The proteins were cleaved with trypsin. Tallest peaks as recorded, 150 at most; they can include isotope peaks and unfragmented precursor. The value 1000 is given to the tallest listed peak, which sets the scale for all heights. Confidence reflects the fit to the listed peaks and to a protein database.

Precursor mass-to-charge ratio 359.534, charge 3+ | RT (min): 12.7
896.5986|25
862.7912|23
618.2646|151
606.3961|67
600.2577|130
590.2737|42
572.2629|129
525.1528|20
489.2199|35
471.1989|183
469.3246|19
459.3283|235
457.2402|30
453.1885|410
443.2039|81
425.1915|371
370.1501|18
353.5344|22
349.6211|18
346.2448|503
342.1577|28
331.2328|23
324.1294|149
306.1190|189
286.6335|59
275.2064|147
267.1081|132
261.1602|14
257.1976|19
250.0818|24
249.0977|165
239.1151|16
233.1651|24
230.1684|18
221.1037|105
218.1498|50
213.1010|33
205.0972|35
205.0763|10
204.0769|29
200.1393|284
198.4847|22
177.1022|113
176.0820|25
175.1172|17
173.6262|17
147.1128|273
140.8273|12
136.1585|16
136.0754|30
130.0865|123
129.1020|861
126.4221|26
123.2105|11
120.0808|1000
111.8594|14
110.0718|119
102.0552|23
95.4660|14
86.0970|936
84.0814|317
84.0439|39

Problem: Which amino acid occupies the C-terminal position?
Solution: Residue: lysine (K).

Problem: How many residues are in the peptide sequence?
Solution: It contains 9 residues.

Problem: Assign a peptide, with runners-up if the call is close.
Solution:
  EHGFFLAKK, 99%

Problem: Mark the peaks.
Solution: 84.0439 imm(E-H2O), 84.0814 imm(K-NH3), 86.0970 imm(L/I), 102.0552 a1, 110.0718 imm(H), 120.0808 imm(F), 129.1020 y1-H2O, 130.0865 y1-NH3, 147.1128 y1, 173.6262 y3++, 177.1022 int. GF-CO, 200.1393 int. AK, 205.0972 int. GF, 230.1684 y4++, 233.1651 int. FL-CO, 239.1151 a2, 249.0977 b2-H2O, 257.1976 y2-H2O, 261.1602 int. FL, 267.1081 b2, 275.2064 y2, 306.1190 b3-H2O, 324.1294 b3, 342.1577 int. HGF, 346.2448 y3, 353.5344 parent-H2O+++, 443.2039 a4, 453.1885 b4-H2O, 459.3283 y4, 471.1989 b4, 489.2199 int. HGFF, 590.2737 a5, 600.2577 b5-H2O, 606.3961 y5, 618.2646 b5

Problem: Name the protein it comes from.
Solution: Ubiquitin-like modifier-activating enzyme ATG7 (SMACR_06539, A0A8S8ZXM5), residues 182 to 190; number of other genes with the same peptide: 1.

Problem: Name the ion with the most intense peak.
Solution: m/z 120.0808 = imm(F); the immonium ion of phenylalanine.

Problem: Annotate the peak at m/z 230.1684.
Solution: The peak at m/z 230.1684 is the ion y4++, which here means the last 4 residues (LAKK), charge 2+.